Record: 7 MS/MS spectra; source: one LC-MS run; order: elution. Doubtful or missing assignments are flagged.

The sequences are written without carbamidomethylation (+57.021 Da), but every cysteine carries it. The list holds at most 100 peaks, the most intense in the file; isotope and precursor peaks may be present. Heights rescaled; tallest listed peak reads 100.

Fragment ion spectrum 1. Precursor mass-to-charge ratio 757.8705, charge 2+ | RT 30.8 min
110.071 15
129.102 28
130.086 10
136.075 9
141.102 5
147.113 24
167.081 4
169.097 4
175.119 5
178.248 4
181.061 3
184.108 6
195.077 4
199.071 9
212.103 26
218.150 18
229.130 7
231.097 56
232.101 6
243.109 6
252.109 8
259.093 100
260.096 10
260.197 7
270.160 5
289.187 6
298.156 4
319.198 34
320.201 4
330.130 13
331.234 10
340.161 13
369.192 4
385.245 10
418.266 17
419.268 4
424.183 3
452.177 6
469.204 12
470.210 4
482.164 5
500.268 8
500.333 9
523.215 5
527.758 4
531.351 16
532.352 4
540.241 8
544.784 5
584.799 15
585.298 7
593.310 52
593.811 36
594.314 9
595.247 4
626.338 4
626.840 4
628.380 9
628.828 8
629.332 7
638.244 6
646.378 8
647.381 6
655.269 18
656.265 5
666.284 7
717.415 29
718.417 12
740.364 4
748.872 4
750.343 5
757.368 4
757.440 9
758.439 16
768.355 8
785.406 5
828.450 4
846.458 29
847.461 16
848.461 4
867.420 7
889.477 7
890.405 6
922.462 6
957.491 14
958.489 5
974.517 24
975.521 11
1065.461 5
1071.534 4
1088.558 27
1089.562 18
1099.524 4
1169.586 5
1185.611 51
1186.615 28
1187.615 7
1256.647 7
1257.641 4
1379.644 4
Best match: not identified
Measured neutral mass: 1513.726 Da

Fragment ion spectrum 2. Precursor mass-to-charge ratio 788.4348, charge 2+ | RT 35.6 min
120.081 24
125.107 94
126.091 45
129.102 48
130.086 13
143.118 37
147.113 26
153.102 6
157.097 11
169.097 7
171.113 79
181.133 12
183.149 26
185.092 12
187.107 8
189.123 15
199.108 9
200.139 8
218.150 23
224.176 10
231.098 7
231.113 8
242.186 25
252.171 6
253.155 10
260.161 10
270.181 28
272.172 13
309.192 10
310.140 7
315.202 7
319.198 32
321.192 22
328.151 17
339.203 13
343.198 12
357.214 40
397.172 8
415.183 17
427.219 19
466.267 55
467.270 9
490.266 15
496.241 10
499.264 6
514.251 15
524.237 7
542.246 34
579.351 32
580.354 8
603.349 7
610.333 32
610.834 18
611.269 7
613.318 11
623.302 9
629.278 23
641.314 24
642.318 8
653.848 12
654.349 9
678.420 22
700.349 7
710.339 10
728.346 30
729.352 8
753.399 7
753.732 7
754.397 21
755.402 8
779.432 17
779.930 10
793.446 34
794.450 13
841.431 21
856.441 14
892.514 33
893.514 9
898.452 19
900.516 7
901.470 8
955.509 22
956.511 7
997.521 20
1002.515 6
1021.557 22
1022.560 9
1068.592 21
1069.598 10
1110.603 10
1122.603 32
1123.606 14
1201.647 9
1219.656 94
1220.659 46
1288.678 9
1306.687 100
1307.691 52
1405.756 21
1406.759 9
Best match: (ac)-KVSPTEVDVIFTAK
Chance of being right: 90%
Mods: acetylation on the N-terminus | Formula: C72H118N16O23 | Theoretical neutral mass: 1574.8556 Da | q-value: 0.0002 | Measured neutral mass: 1574.855 Da
Explained peaks:
120.081	imm F
129.102	y1-H2O
130.086	y1-NH3
143.118	a1
147.113	y1
157.097	int SP-CO
169.097	int VS-H2O
171.113	b1
185.092	int SP
187.107	int VS
199.108	int PT
200.139	y2-H2O
218.150	y2
231.098	int TE
242.186	a2
252.171	b2-H2O
253.155	b2-NH3
270.181	b2
310.140	int PTE-H2O
319.198	y3
328.151	int PTE
339.203	b3-H2O
357.214	b3
415.183	int SPTE
427.219	int PTEV
466.267	y4
467.270	y4+i
499.264	b9(2+)
542.246	int PTEVD
579.351	y5
580.354	y5+i
610.333	y11(2+)
610.834	y11(2+)+i
641.314	int PTEVDV
642.318	int PTEVDV+i
653.848	y12(2+)
654.349	y12(2+)+i
678.420	y6
779.432	parent-H2O(2+)
779.930	parent-H2O(2+)+i
793.446	y7
794.450	y7+i
892.514	y8
893.514	y8+i
898.452	b8
997.521	b9
1021.557	y9
1022.560	y9+i
1110.603	b10
1122.603	y10
1123.606	y10+i
1201.647	y11-H2O
1219.656	y11
1220.659	y11+i
1288.678	y12-H2O
1306.687	y12
1307.691	y12+i
1405.756	y13
1406.759	y13+i

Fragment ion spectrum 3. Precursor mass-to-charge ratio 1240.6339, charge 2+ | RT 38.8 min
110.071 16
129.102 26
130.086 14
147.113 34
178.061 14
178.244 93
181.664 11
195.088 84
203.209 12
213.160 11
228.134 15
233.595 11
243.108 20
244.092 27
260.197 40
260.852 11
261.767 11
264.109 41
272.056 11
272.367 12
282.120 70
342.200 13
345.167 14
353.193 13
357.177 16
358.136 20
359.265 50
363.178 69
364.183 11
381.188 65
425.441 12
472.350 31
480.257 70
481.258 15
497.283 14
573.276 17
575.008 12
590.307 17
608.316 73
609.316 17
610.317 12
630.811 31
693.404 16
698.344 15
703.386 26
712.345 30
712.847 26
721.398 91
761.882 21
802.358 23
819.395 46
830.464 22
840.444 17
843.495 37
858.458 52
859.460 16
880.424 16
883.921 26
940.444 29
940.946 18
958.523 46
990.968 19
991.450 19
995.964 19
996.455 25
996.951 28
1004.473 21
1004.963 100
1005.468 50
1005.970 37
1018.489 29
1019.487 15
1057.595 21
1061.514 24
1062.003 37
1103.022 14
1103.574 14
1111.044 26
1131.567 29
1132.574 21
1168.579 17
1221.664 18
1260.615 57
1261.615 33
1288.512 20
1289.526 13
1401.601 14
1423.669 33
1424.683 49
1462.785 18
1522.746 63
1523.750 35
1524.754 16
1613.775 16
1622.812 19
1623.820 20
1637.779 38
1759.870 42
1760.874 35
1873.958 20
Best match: GHSVVQLHCLEYVN(deam)QNELVLK
Chance of being right: 99%
Mods: deamidation on N14 | Formula: C109H174N30O34S | Theoretical neutral mass: 2479.2529 Da | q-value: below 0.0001 | Measured neutral mass: 2479.253 Da
Explained peaks:
110.071	imm H
129.102	y1-H2O
130.086	y1-NH3
147.113	y1
195.088	b2
213.160	int LV
228.134	int VQ
243.108	int QN
244.092	int N(deam)Q
260.197	y2
264.109	b3-H2O
282.120	b3
342.200	int ELV
353.193	a4
357.177	int NEL
358.136	int N(deam)QN
359.265	y3
363.178	b4-H2O
364.183	b4-H2O+i
381.188	b4
472.350	y4
480.257	b5
481.258	b5+i
590.307	b6-H2O
608.316	b6
609.316	b6+i
610.317	b6+2i
630.811	b11(2+)
693.404	a7
703.386	b7-H2O
712.345	b12(2+)
712.847	b12(2+)+i
721.398	b7
761.882	b13(2+)
819.395	b14(2+)
830.464	a8
840.444	b8-H2O
843.495	y7
858.458	b8
859.460	b8+i
940.444	b16(2+)
940.946	b16(2+)+i
958.523	y8
995.964	b17-H2O(2+)
1004.963	b17(2+)
1005.468	b17(2+)+i
1005.970	b17(2+)+2i
1018.489	b9
1019.487	b9+i
1057.595	y9
1061.514	b18(2+)
1103.574	a10
1111.044	b19(2+)
1131.567	b10
1132.574	b10+i
1260.615	b11
1261.615	b11+i
1423.669	b12
1424.683	b12+i
1462.785	y12
1522.746	b13
1523.750	b13+i
1524.754	b13+2i
1622.812	y13
1623.820	y13+i
1637.779	b14
1759.870	y14
1760.874	y14+i

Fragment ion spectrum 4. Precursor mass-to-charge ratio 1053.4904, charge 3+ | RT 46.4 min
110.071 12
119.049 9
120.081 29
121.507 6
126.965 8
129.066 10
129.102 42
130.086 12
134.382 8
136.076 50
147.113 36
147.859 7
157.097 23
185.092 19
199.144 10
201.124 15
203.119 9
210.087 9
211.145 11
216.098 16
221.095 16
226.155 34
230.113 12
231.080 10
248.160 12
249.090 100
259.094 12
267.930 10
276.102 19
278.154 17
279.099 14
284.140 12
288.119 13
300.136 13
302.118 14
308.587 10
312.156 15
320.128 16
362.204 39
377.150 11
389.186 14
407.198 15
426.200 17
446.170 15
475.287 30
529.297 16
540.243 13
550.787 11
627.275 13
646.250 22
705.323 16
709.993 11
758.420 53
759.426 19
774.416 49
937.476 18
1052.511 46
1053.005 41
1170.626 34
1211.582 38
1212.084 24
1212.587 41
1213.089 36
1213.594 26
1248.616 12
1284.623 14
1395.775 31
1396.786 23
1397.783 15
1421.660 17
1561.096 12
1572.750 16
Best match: M(ox)TAGSEAAPDVNNSLIKDDFEYPW(ox)INTK
Chance of being right: 35%
Measured neutral mass: 3157.449 Da
Explained peaks:
120.081	imm F
129.066	int AG
129.102	y1-H2O
130.086	y1-NH3
136.076	imm Y
147.113	y1
185.092	b2-CH4SO
201.124	int SL
216.098	int NT
221.095	a2
230.113	int TAG
231.080	b2-H2O
248.160	y2
249.090	b2
288.119	int SEA
300.136	int PW(ox)
302.118	b3-H2O
312.156	int PDV
320.128	b3
362.204	y3
377.150	b4
426.200	int PDVN
446.170	b5-H2O
475.287	y4
540.243	int PDVNN
627.275	int PDVNNS
646.250	b7-H2O
774.416	y6
937.476	y7
1212.587	y20(2+)
1213.089	y20(2+)+i
1213.594	y20(2+)+2i

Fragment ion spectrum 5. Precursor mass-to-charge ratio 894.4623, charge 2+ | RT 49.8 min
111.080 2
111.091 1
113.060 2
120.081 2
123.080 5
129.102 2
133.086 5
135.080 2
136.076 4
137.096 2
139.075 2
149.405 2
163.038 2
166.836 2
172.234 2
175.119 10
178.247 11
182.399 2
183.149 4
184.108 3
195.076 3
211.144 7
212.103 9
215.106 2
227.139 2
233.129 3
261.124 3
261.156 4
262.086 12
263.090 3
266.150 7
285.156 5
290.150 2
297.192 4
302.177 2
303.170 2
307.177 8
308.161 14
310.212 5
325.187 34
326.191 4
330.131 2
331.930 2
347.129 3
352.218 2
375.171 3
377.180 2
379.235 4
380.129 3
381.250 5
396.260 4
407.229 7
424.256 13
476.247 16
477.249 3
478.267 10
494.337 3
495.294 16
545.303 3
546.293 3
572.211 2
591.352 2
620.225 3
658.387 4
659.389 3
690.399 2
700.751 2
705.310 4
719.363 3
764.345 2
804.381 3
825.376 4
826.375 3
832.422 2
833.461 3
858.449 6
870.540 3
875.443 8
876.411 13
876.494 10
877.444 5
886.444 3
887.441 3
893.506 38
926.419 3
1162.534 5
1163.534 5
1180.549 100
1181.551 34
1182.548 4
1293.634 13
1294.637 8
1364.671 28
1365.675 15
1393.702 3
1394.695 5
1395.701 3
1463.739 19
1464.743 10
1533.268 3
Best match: no reliable match
Measured neutral mass: 1786.910 Da

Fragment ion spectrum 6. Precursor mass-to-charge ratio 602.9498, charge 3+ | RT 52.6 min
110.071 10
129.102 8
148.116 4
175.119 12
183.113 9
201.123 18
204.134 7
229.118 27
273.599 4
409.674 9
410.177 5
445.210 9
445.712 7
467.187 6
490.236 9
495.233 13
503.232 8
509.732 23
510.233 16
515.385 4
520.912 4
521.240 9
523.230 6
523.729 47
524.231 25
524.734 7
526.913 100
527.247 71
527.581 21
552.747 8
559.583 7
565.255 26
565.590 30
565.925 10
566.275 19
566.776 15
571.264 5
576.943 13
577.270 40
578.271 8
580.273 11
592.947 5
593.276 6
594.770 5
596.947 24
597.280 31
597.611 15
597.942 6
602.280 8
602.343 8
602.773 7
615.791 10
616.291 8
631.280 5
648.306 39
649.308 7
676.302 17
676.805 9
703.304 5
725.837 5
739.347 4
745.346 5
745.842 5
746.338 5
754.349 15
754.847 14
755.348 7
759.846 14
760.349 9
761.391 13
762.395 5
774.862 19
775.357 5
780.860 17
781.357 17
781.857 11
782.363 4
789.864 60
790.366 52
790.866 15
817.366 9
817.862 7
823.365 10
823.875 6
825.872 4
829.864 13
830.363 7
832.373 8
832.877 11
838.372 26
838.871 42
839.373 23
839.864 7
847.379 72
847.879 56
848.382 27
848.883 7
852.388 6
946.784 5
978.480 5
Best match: LDAGVYLFELASSNNR + a calcium ion in place of two protons (+37.947 Da) (site open)
Chance of being right: 90%
Measured neutral mass: 1805.828 Da
Explained peaks:
175.119	y1
201.123	a2
229.118	b2
490.236	y4
503.232	y13(3+)
526.913	y14(3+)
527.247	y14(3+)+i
527.581	y14(3+)+2i
565.255	y15(3+)
565.590	y15(3+)+i
565.925	y15(3+)+2i
577.270	y5
578.271	y5+i
594.770	y10(2+)
596.947	parent-H2O(3+)
597.280	parent-NH3(3+)
597.611	parent-NH3(3+)+i
597.942	parent-NH3(3+)+2i
631.280	y6-NH3
648.306	y6
649.308	y6+i
676.302	y11(2+)
676.805	y11(2+)+i
725.837	y12(2+)
745.346	y13-H2O(2+)
745.842	y13-H2O(2+)+i
746.338	y13-H2O(2+)+2i
754.349	y13(2+)
754.847	y13(2+)+i
755.348	y13(2+)+2i
761.391	y7
762.395	y7+i
780.860	y14-H2O(2+)
781.357	y14-H2O(2+)+i
781.857	y14-H2O(2+)+2i
782.363	y14-H2O(2+)+3i
789.864	y14(2+)
790.366	y14(2+)+i
790.866	y14(2+)+2i
838.372	y15-H2O(2+)
838.871	y15-NH3(2+)
839.373	y15-NH3(2+)+i
847.379	y15(2+)
847.879	y15(2+)+i
848.382	y15(2+)+2i
848.883	y15(2+)+3i

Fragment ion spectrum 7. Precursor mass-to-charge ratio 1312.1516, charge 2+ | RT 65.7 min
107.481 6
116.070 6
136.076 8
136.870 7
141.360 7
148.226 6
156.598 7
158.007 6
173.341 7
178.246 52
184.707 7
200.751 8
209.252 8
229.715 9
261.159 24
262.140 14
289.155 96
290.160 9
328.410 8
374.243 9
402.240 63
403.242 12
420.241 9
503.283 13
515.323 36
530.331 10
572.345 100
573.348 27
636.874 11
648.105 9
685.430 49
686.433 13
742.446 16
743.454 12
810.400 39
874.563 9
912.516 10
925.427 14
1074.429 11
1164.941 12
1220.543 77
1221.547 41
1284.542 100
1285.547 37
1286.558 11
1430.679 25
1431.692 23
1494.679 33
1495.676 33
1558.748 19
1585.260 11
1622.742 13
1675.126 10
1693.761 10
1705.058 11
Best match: (ac)-VFILGIGSTAGAPIPM(ox)DDGSYLQDK
Chance of being right: 85%
Mods: acetylation on the N-terminus and oxidation on M16 | Formula: C117H183N27O39S | Theoretical neutral mass: 2622.2887 Da | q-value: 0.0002 | Measured neutral mass: 2622.289 Da
Explained peaks:
136.076	imm Y
261.159	a2
262.140	y2
289.155	b2
290.160	b2+i
374.243	a3
402.240	b3
403.242	b3+i
503.283	y4
515.323	b4
572.345	b5
573.348	b5+i
685.430	b6
686.433	b6+i
742.446	b7
743.454	b7+i
810.400	y7
912.516	b9-H2O
925.427	y8
1220.543	y11-CH4SO
1221.547	y11-CH4SO+i
1284.542	y11
1285.547	y11+i
1286.558	y11+2i
1430.679	y13-CH4SO
1431.692	y13-CH4SO+i
1494.679	y13
1495.676	y13+i
1558.748	y15-CH4SO
1622.742	y15
1693.761	y16

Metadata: Sample species: Prevotella intermedia ATCC 25611 = DSM 20706. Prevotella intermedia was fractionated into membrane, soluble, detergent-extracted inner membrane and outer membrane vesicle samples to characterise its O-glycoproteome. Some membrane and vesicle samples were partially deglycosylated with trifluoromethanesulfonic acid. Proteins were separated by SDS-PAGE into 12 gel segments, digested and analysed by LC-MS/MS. enzyme=trypsin. Measured on Orbitrap Fusion Lumos.